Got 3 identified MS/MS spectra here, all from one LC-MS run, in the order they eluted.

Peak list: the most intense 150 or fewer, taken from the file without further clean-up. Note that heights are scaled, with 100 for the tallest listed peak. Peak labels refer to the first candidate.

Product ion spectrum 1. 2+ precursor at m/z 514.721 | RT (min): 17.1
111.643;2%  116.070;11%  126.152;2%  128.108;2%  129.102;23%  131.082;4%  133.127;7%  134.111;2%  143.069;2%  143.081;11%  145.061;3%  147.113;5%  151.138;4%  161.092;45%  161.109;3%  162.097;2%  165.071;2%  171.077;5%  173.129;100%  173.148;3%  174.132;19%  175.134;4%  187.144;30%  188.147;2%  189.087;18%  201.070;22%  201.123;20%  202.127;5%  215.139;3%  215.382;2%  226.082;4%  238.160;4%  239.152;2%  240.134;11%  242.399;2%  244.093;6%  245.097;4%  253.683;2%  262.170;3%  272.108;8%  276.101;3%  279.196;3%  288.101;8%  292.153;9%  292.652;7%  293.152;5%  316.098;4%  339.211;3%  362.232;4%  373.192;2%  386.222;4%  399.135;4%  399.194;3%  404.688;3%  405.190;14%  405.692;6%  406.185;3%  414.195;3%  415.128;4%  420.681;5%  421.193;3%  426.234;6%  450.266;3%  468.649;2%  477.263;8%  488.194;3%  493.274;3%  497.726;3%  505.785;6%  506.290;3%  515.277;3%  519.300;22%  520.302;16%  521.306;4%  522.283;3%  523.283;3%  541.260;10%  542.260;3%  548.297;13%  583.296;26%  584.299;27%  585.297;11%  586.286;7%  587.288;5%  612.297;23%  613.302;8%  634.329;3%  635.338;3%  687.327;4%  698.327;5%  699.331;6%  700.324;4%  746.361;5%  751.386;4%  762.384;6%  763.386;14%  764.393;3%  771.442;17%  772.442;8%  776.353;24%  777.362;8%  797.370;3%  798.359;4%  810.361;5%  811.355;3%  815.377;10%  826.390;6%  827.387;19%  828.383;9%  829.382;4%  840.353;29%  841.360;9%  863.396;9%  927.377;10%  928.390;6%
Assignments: 161.092 a_2; 840.353 y_6; 776.353 y_6-CH4SO; 612.297 y_5; 189.087 b_2; 548.297 y_5-CH4SO; 927.377 y_7; 541.260 y_4; 841.360 y_6 13C; 613.302 y_5 13C; 477.263 y_4-CH4SO; 777.362 y_6-CH4SO 13C; 133.127 y_1-H2O; 426.234 y_3; 171.077 b_2-H2O; 420.681 y_6^2+; 362.232 y_3-CH4SO; 399.135 b_3-H2O; 415.128 internal C[+125.0477]AD; 151.138 y_1; 542.260 y_4 13C; 279.196 y_2; 262.170 y_2-NH3; 162.097 a_2 13C; 134.111 y_1-NH3
Assignment: TSC[+125.0477]ADM[+15.9949]QK[+4.0251], 0.90
Protein's organism: Homo sapiens
Observed mass: 1027.427 Da

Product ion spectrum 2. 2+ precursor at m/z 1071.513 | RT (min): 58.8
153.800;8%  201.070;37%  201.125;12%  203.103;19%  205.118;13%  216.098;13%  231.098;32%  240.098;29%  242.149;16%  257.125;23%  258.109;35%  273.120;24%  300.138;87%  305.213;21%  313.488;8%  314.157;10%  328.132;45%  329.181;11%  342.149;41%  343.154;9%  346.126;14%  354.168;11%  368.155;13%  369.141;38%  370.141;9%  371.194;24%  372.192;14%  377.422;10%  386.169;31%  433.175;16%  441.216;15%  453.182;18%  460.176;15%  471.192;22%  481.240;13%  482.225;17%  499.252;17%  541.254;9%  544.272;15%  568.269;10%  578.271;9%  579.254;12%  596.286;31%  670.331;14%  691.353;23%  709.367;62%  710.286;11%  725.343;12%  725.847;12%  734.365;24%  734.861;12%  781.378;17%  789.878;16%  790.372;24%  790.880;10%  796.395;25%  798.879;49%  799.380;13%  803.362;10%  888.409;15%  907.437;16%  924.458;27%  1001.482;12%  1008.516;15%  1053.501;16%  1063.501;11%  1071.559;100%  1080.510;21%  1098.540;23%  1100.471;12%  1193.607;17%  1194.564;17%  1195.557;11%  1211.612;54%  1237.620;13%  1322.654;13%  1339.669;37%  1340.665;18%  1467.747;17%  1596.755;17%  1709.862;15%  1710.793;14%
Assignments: 300.138 internal C[+125.0477]V-CO; 709.367 b_6; 1211.612 b_11; 798.879 b_14^2+; 328.132 internal C[+125.0477]V; 342.149 internal LC[+125.0477]; 1339.669 b_12; 258.109 internal QE; 231.098 b_2; 596.286 b_5; 386.169 internal QQE; 240.098 internal QE-H2O; 924.458 b_8; 796.395 b_7; 734.365 b_13^2+; 790.372 b_14-NH3^2+; 371.194 internal QEL; 1098.540 b_10; 257.125 internal QQ; 691.353 b_6-H2O; 471.192 internal ELC[+125.0477]; 1080.510 b_10-H2O; 203.103 a_2; 453.182 internal ELC[+125.0477]-H2O; 1340.665 b_12 13C; 1193.607 b_11-H2O; 1596.755 b_14; 499.252 internal IQQE; 1467.747 b_13; 1194.564 b_11-NH3; 242.149 internal IQ; 907.437 b_8-NH3; 433.175 y_3; 789.878 b_14-H2O^2+; 441.216 internal LC[+125.0477]V; 1709.862 b_15; 460.176 b_4; 346.126 b_3; 670.331 b_12^2+; 216.098 internal SQ; 799.380 b_14^2+ 13C; 1322.654 b_12-NH3; 205.118 y_2; 368.155 internal QQE-H2O; 734.861 b_13^2+ 13C; 201.125 internal LS; 725.343 b_13-H2O^2+; 579.254 b_5-NH3; 725.847 b_13-H2O^2+ 13C; 1195.557 b_11-NH3 13C; 329.181 internal LSQ; 790.880 b_14-NH3^2+ 13C; 803.362 y_6; 314.157 internal LC[+125.0477]-CO; 541.254 b_10-NH3^2+; 343.154 internal LC[+125.0477] 13C; 578.271 b_5-H2O
Assignment: TEDNK[+8.0142]LSQSSIQQELC[+125.0477]VS, 0.90
Protein's organism: Homo sapiens
Observed mass: 2141.011 Da

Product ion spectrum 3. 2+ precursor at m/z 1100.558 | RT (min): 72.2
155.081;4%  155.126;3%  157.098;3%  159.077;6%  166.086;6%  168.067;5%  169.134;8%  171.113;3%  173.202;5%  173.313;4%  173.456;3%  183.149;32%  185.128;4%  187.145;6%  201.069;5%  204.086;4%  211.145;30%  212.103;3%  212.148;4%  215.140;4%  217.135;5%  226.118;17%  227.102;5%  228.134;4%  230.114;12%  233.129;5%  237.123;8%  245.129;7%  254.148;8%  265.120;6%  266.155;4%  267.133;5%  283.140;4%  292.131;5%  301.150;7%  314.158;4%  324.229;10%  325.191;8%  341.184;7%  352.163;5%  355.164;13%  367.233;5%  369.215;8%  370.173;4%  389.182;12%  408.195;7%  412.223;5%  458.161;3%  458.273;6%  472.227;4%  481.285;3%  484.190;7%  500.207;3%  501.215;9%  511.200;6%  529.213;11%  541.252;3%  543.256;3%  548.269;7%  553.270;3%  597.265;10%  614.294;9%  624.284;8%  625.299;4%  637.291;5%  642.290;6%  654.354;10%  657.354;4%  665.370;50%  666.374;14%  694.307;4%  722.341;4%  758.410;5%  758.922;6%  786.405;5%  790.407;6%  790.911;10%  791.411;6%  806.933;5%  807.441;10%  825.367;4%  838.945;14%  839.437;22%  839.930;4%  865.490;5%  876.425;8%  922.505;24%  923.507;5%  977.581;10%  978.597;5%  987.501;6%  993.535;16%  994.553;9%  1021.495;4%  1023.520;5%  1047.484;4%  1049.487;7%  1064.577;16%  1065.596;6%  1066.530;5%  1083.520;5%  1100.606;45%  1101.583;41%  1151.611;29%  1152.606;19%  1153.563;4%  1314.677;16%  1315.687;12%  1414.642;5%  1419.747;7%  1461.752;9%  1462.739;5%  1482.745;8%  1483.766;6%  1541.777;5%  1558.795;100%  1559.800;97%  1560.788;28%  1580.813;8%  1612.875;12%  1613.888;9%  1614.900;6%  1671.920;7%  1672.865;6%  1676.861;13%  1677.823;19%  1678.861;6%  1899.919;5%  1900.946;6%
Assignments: 1558.795 y_16; 1559.800 y_16 13C; 665.370 y_7; 1151.611 y_13; 922.505 y_10; 1152.606 y_13 13C; 1314.677 y_14; 1064.577 y_12; 993.535 y_11; 666.374 y_7 13C; 1315.687 y_14 13C; 230.114 b_3; 529.213 b_5; 614.294 a_6; 1461.752 y_15; 501.215 a_5; 624.284 b_6-H2O; 325.191 y_3; 341.184 internal PSGV; 1049.487 b_9; 301.150 b_4; 511.200 b_5-H2O; 159.077 b_2; 642.290 b_6; 1899.919 y_18; 865.490 y_9; 1541.777 y_16-NH3; 923.507 y_10 13C; 1021.495 y_20^2+; 283.140 b_4-H2O; 481.285 y_5; 212.103 b_3-H2O
Assignment: TGAAC[+125.0477]LPFYSAAGSIPSGVSGR[+6.0201], 0.90
Protein's organism: Homo sapiens
Observed mass: 2199.101 Da

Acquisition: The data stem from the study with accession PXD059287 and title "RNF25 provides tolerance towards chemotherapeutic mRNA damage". The sample comes from Homo sapiens. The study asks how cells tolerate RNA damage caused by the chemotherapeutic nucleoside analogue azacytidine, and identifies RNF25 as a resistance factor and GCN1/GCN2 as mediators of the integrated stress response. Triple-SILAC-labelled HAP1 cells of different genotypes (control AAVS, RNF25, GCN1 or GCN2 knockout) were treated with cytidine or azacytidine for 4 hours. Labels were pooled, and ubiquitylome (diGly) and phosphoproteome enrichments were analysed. Sample details: strain: HAP1; material: cells; dose: 5 µM; time: 4 hours; extract: diGly (ubiquitin remnant) peptide enrichment. The digest was prepared with trypsin. Tandem mass spectra were obtained on Q Exactive Plus by means of HCD fragmentation.